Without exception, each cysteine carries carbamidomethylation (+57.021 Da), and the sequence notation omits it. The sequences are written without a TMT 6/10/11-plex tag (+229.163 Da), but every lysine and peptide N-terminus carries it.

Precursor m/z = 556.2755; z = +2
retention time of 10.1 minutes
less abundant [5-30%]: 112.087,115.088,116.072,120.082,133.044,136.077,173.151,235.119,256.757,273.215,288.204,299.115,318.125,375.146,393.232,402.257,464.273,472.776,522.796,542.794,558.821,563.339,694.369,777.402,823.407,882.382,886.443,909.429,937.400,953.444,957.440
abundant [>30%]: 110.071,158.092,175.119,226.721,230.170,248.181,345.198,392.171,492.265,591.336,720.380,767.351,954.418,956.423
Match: DFVEGCR
Confidence: 0.90
Elemental formula: C44[13C]4H75N12[15N]O15S | Mass error: +3.0 ppm | Matched intensity: 50% | Bonds covered: 6 of 6 | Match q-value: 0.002 | Measured neutral mass: 1110.536 Da | Order not fixed by the main ion series: none
Peaks accounted for:
112.09: imm(R-NH3)
120.08: imm(F)
133.04: imm(C(cam))
158.09: y1-NH3
175.12: y1
230.17: whole tag
318.13: y2-NH3
345.20: b1
375.15: y3-NH3
392.17: y3
464.27: a2
492.27: b2
563.34: a3
591.34: b3
720.38: b4
767.35: y6
777.40: b5

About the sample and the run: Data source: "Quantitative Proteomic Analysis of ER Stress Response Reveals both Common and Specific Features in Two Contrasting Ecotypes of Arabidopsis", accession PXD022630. Sample species: Arabidopsis thaliana. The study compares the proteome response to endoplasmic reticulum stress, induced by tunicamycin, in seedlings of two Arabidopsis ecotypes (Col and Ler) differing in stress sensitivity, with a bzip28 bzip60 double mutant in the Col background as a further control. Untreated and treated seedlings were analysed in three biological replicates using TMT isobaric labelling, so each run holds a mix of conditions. Experimental condition: material: whole seedlings. Proteolysis was carried out with trypsin. Fragmentation by HCD; spectra measured on Q Exactive.